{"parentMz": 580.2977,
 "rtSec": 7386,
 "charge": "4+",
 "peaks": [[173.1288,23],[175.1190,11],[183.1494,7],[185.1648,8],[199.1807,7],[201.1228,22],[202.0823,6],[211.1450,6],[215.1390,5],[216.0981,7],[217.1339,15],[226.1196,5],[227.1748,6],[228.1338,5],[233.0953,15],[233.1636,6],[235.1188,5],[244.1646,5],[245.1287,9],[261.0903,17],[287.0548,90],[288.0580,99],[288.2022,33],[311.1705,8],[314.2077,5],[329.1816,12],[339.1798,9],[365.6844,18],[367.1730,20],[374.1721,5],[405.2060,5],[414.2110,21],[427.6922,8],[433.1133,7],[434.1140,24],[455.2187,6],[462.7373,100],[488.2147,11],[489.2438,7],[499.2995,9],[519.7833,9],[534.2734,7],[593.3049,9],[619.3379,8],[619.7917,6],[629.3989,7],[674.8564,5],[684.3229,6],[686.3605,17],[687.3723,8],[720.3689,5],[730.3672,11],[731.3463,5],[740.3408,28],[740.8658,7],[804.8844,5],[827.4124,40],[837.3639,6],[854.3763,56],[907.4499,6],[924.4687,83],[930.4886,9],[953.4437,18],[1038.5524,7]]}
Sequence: ASAHPFENVQSLLPPHSW[Dioxidation]LR 90%
Modifications: dioxidation on W18
Formula: C105H156N30O30
Error: +0.6 ppm
Peaks accounted for:
173.13 → SL-CO internal
175.12 → y1
183.15 → LP-CO internal
199.18 → LL-CO internal
201.12 → SL internal
211.15 → LP internal
216.10 → QS internal
227.17 → LL internal
228.13 → VQ internal
235.12 → HP internal
245.13 → y3-NH3++
288.20 → y2
311.17 → QSL-H2O internal
314.21 → SLL internal
329.18 → QSL internal
339.18 → a4
365.68 → y5++
367.17 → b4
374.17 → PFE internal
405.21 → y6-H2O++
414.21 → y6++
427.69 → b8++
462.74 → y7++
488.21 → PFEN internal
489.24 → y3-NH3
593.30 → y4
619.34 → y10++
674.86 → y11-NH3++
730.37 → y5
740.34 → b7
827.41 → y6
854.38 → b8
907.45 → y7-NH3
924.47 → y7
953.44 → b9

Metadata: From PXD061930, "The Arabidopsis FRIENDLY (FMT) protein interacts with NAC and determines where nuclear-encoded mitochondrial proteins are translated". Sample organism: Arabidopsis thaliana. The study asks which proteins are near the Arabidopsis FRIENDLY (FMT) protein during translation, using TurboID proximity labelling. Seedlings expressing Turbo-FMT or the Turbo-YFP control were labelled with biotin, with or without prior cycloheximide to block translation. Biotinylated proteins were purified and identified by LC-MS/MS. Sample details: material: seedlings; time: 8 days growth, 6 h biotin labelling; medium: liquid medium; extract: streptavidin-purified biotinylated proteins, on-bead trypsin digest. Proteolysis: trypsin. MS used: Q Exactive Plus.